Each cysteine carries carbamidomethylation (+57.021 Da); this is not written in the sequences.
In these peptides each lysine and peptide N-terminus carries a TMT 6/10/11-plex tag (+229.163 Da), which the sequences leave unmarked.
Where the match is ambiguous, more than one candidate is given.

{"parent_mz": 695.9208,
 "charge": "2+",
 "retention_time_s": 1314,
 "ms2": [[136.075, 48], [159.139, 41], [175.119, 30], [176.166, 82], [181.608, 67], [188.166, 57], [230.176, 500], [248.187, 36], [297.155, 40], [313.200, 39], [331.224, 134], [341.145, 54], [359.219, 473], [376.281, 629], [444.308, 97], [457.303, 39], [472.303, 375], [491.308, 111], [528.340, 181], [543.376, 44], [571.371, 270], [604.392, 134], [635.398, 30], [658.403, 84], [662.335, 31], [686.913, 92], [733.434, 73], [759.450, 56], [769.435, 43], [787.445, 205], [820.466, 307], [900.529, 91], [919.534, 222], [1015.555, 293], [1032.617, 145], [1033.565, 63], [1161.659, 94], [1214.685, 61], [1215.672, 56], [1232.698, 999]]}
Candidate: EIVSELDK - 99%
Formula: C56[13C]8H109N11[15N]2O20
Precursor mass error: +10.7 ppm
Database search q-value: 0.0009
Measured neutral mass: 1389.827 Da
Annotated peaks: {"y(1)": 376.281, "y(2)": 491.308, "y(3)": 604.392, "y(4)": 733.434, "y(5)": 820.466, "y(6)": 919.534, "y(7)": 1032.617, "b(1)": 359.219, "b(2)": 472.303, "b(3)": 571.371, "b(4)": 658.403, "b(5)": 787.445, "b(6)": 900.529, "b(7)": 1015.555, "b(5)-H2O": 769.435, "a(1)": 331.224, "a(2)": 444.308, "a(3)": 543.376, "a(5)": 759.450, "parent-H2O++": 686.913}

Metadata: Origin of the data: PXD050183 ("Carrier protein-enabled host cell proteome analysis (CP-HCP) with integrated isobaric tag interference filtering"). The sample originates from Escherichia coli. The proteins were cleaved with trypsin. MS instrument: Orbitrap Fusion | fragmentation: HCD.